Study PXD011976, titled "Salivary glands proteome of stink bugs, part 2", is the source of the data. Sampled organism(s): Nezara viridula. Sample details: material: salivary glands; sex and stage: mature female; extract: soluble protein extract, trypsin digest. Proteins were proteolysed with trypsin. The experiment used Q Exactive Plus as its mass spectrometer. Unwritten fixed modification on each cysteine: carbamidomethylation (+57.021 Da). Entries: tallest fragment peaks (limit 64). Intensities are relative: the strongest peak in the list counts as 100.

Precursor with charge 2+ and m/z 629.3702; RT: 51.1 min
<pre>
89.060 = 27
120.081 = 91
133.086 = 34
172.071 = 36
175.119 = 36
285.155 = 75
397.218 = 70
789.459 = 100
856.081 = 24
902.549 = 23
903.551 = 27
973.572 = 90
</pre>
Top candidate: NGLALSALFVPR - fairly confident, 90%
Mods: none
Monoisotopic mass: 1256.7241 Da
Error: +1.4 ppm
Backbone bonds with an ion: 5 of 11
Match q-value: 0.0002
Protein: WD repeat-containing protein 75 second beta-propeller domain-containing protein (NEZAVI_LOCUS6449, A0A9P0H6G1)
Location: 657-668
Protein's organism: Nezara viridula
Neutral mass: 1256.726 Da
Order not shown by the fragments: N1-G2, S6-P11
Identified fragments:
<pre>
89.060 = 27 [none]
120.081 = 91 [F immonium]
133.086 = 34 [none]
172.071 = 36 [b2]
175.119 = 36 [y1]
285.155 = 75 [b3]
397.218 = 70 [none]
789.459 = 100 [y7]
856.081 = 24 [none]
902.549 = 23 [y8]
903.551 = 27 [none]
973.572 = 90 [y9]
</pre>